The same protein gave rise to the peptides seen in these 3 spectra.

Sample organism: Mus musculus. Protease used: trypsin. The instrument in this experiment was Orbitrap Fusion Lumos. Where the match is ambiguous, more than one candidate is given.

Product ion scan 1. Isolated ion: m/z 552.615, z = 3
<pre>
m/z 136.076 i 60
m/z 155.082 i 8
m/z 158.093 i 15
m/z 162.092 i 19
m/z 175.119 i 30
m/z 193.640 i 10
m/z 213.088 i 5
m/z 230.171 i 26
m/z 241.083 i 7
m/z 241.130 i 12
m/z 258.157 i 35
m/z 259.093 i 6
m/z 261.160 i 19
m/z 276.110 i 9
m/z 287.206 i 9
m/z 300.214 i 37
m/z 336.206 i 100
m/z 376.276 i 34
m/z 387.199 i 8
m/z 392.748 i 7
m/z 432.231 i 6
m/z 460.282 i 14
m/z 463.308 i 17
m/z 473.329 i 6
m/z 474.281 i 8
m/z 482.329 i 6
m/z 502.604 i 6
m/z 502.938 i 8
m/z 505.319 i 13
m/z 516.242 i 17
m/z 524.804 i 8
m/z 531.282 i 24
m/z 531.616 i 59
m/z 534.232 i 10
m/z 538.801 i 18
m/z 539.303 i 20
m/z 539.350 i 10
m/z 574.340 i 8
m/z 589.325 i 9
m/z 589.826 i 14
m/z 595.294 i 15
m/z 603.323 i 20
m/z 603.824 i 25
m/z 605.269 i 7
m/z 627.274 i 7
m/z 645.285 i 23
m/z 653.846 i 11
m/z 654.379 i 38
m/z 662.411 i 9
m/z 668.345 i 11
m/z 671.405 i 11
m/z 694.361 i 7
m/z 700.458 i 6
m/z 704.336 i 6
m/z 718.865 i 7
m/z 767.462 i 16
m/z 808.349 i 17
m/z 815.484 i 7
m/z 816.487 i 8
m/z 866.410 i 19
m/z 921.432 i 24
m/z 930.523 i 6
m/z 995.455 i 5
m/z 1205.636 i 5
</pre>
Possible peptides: {"[TMT6plex]-RLGDLYEEEM[Oxidation]R": 0.99}
Peak identities: 175.119: y1, 193.640: b1^2, 671.405: b4, 336.206: b4^2, 392.748: b5^2, 474.281: b6^2, 538.801: b7^2, 1205.636: b8, 603.323: b8^2, 158.093: y1-17, 258.157: y2-64, 387.199: y3-64, 516.242: y4-64, 645.285: y5-64, 808.349: y6-64, 921.432: y7-64, 627.274: y10-17^2, 482.329: b2-17, 539.350: b3-17, 654.379: b4-17, 767.462: b5-17, 930.523: b6-17, 531.282: precursor-64^3, 136.076: imm Y, 230.171: whole tag, 539.303: b7^2 iso1, 603.824: b8^2 iso1

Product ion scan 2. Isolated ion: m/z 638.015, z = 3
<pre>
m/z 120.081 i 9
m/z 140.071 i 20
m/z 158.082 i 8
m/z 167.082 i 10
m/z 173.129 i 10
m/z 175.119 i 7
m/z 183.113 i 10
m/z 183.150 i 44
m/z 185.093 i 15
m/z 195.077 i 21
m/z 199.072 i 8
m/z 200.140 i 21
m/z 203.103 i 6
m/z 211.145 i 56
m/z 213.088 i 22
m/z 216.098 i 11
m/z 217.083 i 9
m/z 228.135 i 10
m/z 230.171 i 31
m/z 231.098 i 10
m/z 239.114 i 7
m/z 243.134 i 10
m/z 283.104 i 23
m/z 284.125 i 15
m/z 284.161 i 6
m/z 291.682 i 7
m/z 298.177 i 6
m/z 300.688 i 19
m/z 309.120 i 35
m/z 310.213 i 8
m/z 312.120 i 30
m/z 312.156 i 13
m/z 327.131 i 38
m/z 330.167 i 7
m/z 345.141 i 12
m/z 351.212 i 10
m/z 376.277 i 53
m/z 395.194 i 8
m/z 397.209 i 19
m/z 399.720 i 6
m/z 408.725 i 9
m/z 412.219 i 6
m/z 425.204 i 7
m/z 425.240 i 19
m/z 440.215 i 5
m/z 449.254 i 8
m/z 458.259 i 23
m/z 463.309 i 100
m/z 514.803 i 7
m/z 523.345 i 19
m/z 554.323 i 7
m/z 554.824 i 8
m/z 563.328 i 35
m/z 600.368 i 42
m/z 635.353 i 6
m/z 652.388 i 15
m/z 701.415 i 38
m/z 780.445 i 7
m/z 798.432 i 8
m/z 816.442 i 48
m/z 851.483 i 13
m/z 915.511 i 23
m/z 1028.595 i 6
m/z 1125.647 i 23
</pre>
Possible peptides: {"ETNLESLPLVDTHSK[TMT6plex]": 0.99}
Peak identities: 376.277: y1, 463.309: y2, 600.368: y3, 300.688: y3^2, 701.415: y4, 351.212: y4^2, 816.442: y5, 408.725: y5^2, 915.511: y6, 458.259: y6^2, 1028.595: y7, 514.803: y7^2, 1125.647: y8, 563.328: y8^2, 231.098: b2, 345.141: b3, 291.682: y3-18^2, 798.432: y5-18, 399.720: y5-18^2, 449.254: y6-18^2, 554.323: y8-18^2, 213.088: b2-18, 327.131: b3-18, 440.215: b4-18, 203.103: a2, 183.150: internal-LP-28, 199.072: internal-ES-18, 200.140: internal-NL-28, 211.145: internal-LP, 216.098: internal-TN, 217.083: internal-ES, 228.135: internal-NL, 239.114: internal-TH, 243.134: internal-LE, 298.177: internal-SLP, 310.213: internal-PLV, 312.156: internal-LES-18, 330.167: internal-LES, 425.240: internal-PLVD, 230.171: whole tag, 554.824: y8-18^2 iso1

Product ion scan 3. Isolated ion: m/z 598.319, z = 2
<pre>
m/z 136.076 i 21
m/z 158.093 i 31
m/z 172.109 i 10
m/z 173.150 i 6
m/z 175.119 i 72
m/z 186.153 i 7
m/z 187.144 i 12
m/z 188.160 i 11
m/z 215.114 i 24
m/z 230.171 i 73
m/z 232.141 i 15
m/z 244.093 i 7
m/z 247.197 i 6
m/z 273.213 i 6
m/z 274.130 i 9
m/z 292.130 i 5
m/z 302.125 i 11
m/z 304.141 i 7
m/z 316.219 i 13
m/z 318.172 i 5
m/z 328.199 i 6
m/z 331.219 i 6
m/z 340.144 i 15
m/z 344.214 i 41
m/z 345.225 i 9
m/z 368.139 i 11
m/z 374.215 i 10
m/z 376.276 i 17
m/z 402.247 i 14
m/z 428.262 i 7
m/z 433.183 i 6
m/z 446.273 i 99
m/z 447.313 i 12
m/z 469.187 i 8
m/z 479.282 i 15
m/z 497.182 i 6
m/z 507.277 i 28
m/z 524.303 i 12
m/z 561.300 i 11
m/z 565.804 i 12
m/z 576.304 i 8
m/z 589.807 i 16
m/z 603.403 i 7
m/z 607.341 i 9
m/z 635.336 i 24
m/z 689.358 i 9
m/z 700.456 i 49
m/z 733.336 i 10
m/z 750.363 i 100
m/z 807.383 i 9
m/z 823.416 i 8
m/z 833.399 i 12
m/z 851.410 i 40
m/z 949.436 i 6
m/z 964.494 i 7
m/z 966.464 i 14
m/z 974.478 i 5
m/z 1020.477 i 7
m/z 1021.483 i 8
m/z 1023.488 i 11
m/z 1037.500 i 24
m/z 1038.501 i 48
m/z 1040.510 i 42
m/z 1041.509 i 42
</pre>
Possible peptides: {"[TMT6plex]-NYQDTIGR": 0.99}
Peak identities: 175.119: y1, 232.141: y2, 345.225: y3, 446.273: y4, 561.300: y5, 689.358: y6, 344.214: b1, 507.277: b2, 635.336: b3, 750.363: b4, 851.410: b5, 964.494: b6, 158.093: y1-17, 215.114: y2-17, 328.199: y3-17, 428.262: y4-18, 733.336: b4-17, 833.399: b5-18, 316.219: a1, 479.282: a2, 607.341: a3, 823.416: a5, 589.807: precursor-17^2, 244.093: internal-QD, 292.130: internal-YQ, 136.076: imm Y, 230.171: whole tag

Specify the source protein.
Vimentin (Vim, P20152).

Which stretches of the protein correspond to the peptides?
RLGDLYEEEMR (145-155), NYQDTIGR (357-364), ETNLESLPLVDTHSK (425-439).

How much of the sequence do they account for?
Covered residues: 34/466 (7%).